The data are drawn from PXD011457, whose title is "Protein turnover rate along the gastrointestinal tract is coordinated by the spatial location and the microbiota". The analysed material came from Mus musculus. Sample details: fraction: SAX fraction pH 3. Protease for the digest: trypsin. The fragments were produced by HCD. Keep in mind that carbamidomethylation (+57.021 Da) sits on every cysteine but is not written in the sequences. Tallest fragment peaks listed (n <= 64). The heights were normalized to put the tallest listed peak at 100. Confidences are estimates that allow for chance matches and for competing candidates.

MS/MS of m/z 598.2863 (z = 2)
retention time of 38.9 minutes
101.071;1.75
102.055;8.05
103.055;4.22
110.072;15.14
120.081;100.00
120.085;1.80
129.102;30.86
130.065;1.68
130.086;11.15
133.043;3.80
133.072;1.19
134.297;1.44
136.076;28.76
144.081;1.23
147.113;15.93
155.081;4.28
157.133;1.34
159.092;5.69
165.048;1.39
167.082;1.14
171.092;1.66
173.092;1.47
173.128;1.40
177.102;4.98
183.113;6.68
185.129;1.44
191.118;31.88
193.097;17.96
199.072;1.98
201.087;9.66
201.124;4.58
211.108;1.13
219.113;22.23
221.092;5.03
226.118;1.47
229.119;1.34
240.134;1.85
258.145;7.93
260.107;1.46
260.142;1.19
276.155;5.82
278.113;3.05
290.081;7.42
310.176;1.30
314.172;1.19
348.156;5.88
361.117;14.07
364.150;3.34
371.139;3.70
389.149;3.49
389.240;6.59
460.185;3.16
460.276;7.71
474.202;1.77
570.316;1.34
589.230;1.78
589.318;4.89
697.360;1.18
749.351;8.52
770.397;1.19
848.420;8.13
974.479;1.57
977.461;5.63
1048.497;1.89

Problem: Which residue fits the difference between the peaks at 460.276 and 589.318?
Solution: The gap amounts to 129.042; the matching residue is glutamate (E) at residue mass 129.043.

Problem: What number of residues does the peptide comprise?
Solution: It has 10 residues.

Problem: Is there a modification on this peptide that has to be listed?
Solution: No, none to report.

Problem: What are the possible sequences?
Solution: FAEVCEALEK (prob. 99%)

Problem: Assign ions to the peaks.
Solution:
120.081 imm(F)
191.118 a2
129.102 y1-H2O
219.113 b2
147.113 y1
361.117 internal CEA
130.086 y1-NH3
201.087 internal AE
749.351 y6
848.420 y7
102.055 imm(E)
258.145 y2-H2O
460.276 y4
290.081 internal CE
389.240 y3
348.156 b3
276.155 y2
977.461 y8
589.318 y5
201.124 internal EV-CO
133.043 imm(C(cam))
371.139 internal EVC-H2O
389.149 internal EVC
460.185 internal AEVC
1048.497 y9
474.202 internal CEAL
173.092 internal AE-CO
260.107 internal VC
185.129 internal AL
229.119 internal EV
157.133 internal AL-CO
314.172 internal EAL
211.108 internal EV-H2O